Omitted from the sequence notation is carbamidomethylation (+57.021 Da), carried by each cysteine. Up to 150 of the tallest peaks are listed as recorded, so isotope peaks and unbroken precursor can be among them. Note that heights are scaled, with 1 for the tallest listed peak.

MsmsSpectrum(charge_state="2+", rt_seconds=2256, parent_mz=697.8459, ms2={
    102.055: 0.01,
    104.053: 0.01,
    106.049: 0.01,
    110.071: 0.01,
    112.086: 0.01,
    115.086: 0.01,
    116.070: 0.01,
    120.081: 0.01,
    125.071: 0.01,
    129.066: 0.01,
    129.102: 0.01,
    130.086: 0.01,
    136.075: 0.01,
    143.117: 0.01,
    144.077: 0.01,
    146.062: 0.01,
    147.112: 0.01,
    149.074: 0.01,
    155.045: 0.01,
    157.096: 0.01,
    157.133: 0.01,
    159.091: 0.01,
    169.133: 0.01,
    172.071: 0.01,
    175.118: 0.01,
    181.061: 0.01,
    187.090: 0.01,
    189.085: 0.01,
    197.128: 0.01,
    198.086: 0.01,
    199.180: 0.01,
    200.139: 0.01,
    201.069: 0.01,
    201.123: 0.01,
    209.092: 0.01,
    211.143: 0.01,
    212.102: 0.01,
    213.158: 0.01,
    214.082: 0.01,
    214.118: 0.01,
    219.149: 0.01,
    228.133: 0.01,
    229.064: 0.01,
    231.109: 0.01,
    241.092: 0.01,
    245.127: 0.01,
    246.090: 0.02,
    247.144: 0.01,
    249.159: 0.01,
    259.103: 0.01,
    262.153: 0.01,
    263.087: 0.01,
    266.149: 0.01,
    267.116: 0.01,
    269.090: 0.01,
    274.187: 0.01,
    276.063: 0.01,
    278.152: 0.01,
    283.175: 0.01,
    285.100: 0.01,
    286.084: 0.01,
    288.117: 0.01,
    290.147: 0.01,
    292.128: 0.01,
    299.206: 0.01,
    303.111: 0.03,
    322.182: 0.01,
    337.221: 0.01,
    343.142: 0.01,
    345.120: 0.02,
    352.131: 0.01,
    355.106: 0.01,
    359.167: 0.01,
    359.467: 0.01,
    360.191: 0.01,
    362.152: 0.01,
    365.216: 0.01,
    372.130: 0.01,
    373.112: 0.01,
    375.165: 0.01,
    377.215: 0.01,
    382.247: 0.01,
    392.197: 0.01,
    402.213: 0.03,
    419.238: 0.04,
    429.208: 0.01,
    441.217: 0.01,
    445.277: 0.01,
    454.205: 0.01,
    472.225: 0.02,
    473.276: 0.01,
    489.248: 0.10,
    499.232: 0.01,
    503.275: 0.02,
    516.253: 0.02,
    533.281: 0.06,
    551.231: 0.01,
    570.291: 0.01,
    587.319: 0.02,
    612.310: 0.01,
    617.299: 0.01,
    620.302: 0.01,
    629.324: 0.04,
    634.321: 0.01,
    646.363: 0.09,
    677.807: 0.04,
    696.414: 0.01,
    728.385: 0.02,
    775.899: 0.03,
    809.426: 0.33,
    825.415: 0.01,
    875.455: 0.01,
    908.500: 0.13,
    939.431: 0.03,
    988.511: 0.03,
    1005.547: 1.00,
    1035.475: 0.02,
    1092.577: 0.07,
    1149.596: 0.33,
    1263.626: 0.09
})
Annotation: 1005.547 -> y8+, 1149.596 -> y10+, 809.426 -> y6+, 908.500 -> y7+, 646.363 -> y5+, 1263.626 -> y11+, 1092.577 -> y9+, 533.281 -> y4+, 419.238 -> y3+, 988.511 -> y8-NH3+, 402.213 -> y3-NH3+, 303.111 -> b3+, 246.090 -> b2+, 516.253 -> y4-NH3+, 587.319 -> int. PVYLN, 503.275 -> y8++, 360.191 -> int. PVY, 372.130 -> b4-H2O+, 169.133 -> int. PV-CO, 175.118 -> y1+, 197.128 -> int. PV, 104.053 -> imm(M), 285.100 -> b3-H2O+, 120.081 -> imm(F), 212.102 -> int. NP, 229.064 -> b2-NH3+, 136.075 -> imm(Y), 473.276 -> int. PVYL, 359.167 -> int. NPF, 172.071 -> int. NG, 259.103 -> int. NGS, 286.084 -> b3-NH3+, 241.092 -> int. NGS-H2O, 228.133 -> int. LN, 373.112 -> b4-NH3+, 322.182 -> y2+, 245.127 -> int. PF, 200.139 -> int. LN-CO, 112.086 -> imm(R-NH3), 144.077 -> int. NG-CO
Top candidate: MNGSPVYLNPFR, probability 0.99
Modifications: none; Elemental formula: C63H95N17O17S; Monoisotopic mass: 1393.6813 Da; Error: -2.9 ppm; Matched intensity: 82%; Bond coverage: 11 of 11; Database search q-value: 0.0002; Observed mass: 1393.677 Da; Order not shown by the fragments: none

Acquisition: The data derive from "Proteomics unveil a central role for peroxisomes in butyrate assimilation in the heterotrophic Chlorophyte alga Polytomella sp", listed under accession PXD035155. The sample originates from Polytomella sp. SAG 198.80. Sample conditions: strain: SAG 198.80; material: cells; medium: HBP medium with butyrate (1 gC/L); time: exponential growth phase. Cleavage enzyme: trypsin. The measurements were made on Q Exactive HF.